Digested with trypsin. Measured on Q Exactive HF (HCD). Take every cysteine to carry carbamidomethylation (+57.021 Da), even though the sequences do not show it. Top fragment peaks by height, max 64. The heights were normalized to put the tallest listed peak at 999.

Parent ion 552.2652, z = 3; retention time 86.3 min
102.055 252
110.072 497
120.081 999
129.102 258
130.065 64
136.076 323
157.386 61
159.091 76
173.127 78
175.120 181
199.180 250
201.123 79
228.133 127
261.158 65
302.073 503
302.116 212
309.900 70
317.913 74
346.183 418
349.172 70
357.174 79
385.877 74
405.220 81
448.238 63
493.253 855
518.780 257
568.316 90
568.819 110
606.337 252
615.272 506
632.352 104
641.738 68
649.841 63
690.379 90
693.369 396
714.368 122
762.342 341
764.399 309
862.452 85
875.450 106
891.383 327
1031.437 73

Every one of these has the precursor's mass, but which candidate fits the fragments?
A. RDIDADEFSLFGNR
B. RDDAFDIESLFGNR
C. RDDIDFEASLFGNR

Best fit: C

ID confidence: almost certain
Marked peaks: 120.08 imm F | 493.25 y4 | 615.27 b5 | 346.18 y3 | 693.37 y6 | 762.34 b6 | 891.38 b7 | 764.40 y7 | 102.06 imm E | 606.34 y5 | 175.12 y1 | 201.12 internal-SL | 173.13 internal-SL-CO | 1031.44 b9-H2O | 261.16 internal-LF